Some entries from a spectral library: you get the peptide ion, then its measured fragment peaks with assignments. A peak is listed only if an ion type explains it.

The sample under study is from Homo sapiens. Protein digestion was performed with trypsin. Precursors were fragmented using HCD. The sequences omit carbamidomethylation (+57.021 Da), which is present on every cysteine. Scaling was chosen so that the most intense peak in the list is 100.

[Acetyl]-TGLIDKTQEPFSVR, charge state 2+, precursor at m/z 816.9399
"120.0814","73" [immonium F]
"175.1197","7" [y1]
"286.1773","45" [a3]
"314.1721","100" [b3]
"427.2587","12" [b4]
"546.3036","26" [y9++]
"605.3434","59" [y5]
"734.3925","7" [y6]
"745.4064","8" [y13++]
"807.9360","10" [p-H2O++]
"808.4376","22" [p-NH3++]
"862.4554","26" [y7]
"963.4946","72" [y8]
"1091.5974","29" [y9]
"1206.6199","61" [y10]
"1319.7172","29" [y11]
How sure: almost certain, 99%

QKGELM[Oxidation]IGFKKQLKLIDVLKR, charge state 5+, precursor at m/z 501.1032
"120.0807","13" [b2-H2O++]
"171.1118","11" [int IG]
"175.1182","45" [y1]
"187.0702","11" [int GE]
"239.1491","13" [b2-H2O]
"240.1328","25" [b2-NH3]
"258.1855","66" [y4++]
"303.2116","42" [y2]
"416.2976","59" [y3]
"426.1954","8" [b4-NH3]
"428.7823","9" [y7++]
"494.6623","7" [y12+++]
"497.5013","27" [p-H2O^5]
"497.6982","45" [p-NH3^5]
"497.9001","27" [p-NH3^5 iso1]
"498.1017","26" [p-NH3^5 iso2]
"515.3604","51" [y4]
"539.2808","34" [b5-NH3]
"543.6911","9" [y13+++]
"562.6944","100" [y14+++]
"600.3926","51" [y15+++]
"604.3903","8" [y10-H2O++]
"630.3930","57" [y5]
"677.4448","29" [y11++]
"686.3175","10" [b6-NH3]
"703.3555","22" [b6]
"741.4922","9" [y12++]
"743.4792","50" [y6]
"856.5540","34" [y7]
How sure: almost certain, 99%

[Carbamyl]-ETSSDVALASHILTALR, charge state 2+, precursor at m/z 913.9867
"173.0558","16" [b1]
"175.1189","17" [y1]
"256.0929","10" [b2-H2O]
"274.1031","15" [b2]
"288.2024","5" [y2]
"343.1246","18" [b3-H2O]
"359.2397","6" [y3]
"361.1329","11" [b3]
"391.1446","28" [int TSSD]
"430.1563","11" [b4-H2O]
"460.2877","18" [y4]
"545.1834","31" [b5-H2O]
"547.8345","9" [y10++]
"563.1928","31" [b5]
"573.3702","25" [y5]
"583.3542","17" [y11++]
"632.8912","19" [y12++]
"662.2618","33" [b6]
"686.4551","19" [y6]
"690.4052","7" [y13++]
"715.2875","5" [b7-H2O]
"733.2968","26" [b7]
"733.9185","10" [y14++]
"777.4390","12" [y15++]
"777.9351","14" [y15++ iso1]
"823.5111","28" [y7]
"827.9582","24" [y16++]
"846.3854","8" [b8]
"904.9750","7" [p-H2O++]
"905.4738","22" [p-NH3++]
"910.5460","69" [y8]
"981.5832","100" [y9]
"1094.6665","65" [y10]
"1123.4995","5" [b11-H2O]
"1165.7045","94" [y11]
"1254.6000","7" [b12]
"1264.7787","22" [y12]
"1379.8040","17" [y13]
"1466.8362","14" [y14]
"1553.8752","10" [y15]
How sure: almost certain, 99%

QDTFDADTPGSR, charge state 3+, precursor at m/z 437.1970
"120.0816","9" [immonium F]
"155.0822","2" [int PG]
"159.0774","2" [int DA-CO]
"175.1200","10" [y1]
"187.0722","6" [int DA]
"208.6171","48" [y4++]
"242.1141","2" [int PGS]
"244.0941","8" [b2]
"250.1358","3" [y5-H2O++]
"259.1409","3" [y5++]
"262.1508","3" [y2]
"302.1489","2" [y3-NH3]
"307.6505","5" [y6-H2O++]
"319.1735","30" [y3]
"399.2006","7" [y4-NH3]
"400.6830","3" [y8-H2O++]
"416.2268","100" [y4]
"474.2017","3" [b4-H2O]
"517.2773","14" [y5]
"589.2289","8" [b5-H2O]
"607.2436","3" [b5]
"614.2950","8" [y6-H2O]
"632.3004","6" [y6]
"660.2642","6" [b6-H2O]
"775.2911","11" [b7-H2O]
How sure: almost certain, 99%